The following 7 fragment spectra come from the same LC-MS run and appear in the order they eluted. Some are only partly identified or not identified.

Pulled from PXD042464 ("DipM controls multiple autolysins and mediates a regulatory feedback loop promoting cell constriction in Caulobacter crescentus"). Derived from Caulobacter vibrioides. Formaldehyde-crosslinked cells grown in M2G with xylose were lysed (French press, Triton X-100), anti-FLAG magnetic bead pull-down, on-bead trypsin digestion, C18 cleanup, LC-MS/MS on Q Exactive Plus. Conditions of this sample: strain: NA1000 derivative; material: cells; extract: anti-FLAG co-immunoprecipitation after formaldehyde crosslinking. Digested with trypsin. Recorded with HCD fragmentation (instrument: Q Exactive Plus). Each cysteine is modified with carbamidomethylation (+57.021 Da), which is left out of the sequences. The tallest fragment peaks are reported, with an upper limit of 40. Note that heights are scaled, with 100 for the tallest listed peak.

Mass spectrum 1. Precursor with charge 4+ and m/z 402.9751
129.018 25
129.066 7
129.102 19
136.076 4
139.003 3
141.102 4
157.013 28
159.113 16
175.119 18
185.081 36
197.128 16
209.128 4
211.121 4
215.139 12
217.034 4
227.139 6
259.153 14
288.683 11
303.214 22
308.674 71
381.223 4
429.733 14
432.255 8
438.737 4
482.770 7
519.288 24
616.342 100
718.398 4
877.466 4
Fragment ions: none
Match: unidentified
Neutral mass: 1607.871 Da

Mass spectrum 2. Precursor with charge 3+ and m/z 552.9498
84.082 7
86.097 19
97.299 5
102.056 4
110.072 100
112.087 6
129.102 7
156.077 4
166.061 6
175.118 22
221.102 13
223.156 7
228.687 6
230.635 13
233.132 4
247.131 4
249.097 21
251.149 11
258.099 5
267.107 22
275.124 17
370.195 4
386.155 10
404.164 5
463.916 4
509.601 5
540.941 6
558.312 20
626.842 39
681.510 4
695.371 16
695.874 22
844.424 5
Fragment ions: none
Match: unidentified
Neutral mass: 1655.828 Da

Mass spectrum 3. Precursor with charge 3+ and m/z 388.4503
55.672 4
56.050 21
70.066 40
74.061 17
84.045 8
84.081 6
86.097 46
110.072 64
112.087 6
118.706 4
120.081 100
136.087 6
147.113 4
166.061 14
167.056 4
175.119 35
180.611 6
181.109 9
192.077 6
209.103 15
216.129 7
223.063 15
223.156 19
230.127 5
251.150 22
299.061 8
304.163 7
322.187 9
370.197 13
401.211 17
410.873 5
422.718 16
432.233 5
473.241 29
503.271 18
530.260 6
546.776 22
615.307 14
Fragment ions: none
Match: unassigned
Neutral mass: 1162.329 Da

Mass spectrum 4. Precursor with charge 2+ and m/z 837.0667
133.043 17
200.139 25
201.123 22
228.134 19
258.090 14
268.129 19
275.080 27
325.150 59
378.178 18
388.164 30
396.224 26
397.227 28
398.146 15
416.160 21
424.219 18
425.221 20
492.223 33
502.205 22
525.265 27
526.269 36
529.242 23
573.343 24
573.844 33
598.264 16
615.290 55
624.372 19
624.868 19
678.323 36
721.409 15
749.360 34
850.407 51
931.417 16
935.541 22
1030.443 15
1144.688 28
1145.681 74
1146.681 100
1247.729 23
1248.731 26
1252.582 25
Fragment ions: none
Match: unassigned
Neutral mass: 1672.119 Da
Part of the spectrum fits: NLCNIPCSALLSSDITASVNCAK, charge 3, m/z 836.73; its peaks: 228.134 [b2]; 378.178 [y3]; 388.164 [b3]; 492.223 [y4]; 502.205 [b4]; 615.290 [b5]; 678.323 [y6]; 749.360 [y7]; 850.407 [y8]; 1030.443 [b9]; 1252.582 [y12]

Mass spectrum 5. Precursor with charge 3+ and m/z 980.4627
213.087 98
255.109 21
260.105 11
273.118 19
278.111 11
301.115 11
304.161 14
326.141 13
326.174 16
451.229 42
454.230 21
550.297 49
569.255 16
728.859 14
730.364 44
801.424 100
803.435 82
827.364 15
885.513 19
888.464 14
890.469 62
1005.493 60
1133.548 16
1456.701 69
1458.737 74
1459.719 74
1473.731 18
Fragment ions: none
Match: unassigned
Neutral mass: 2938.366 Da

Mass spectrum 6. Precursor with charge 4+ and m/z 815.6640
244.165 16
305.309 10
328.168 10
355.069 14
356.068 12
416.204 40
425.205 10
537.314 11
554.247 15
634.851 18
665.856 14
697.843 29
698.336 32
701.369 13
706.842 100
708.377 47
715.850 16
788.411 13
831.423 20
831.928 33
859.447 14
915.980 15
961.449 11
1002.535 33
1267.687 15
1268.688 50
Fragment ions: none
Match: unassigned
Neutral mass: 3258.627 Da

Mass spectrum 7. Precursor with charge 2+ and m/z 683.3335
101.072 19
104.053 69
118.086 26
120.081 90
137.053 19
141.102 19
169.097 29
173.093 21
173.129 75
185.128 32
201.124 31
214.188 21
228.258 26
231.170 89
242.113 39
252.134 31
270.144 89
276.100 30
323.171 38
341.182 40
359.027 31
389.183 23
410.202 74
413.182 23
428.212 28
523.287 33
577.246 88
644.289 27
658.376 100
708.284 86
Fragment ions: none
Match: not identified
Neutral mass: 1364.652 Da